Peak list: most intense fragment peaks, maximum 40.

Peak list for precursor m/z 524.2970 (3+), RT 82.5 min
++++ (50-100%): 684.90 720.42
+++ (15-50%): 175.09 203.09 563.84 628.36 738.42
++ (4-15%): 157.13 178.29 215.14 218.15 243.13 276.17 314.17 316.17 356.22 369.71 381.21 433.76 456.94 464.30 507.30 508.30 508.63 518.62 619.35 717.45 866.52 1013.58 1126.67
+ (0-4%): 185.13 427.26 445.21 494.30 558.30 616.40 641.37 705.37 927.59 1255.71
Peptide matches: none found
Measured neutral mass: 1569.869 Da

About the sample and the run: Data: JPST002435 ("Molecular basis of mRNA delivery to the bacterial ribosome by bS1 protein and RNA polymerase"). Taxon: Escherichia coli. Conditions of this sample: fraction: peptide SEC fraction 9. Proteolysis: trypsin. Instrument: Orbitrap Fusion Lumos, HCD.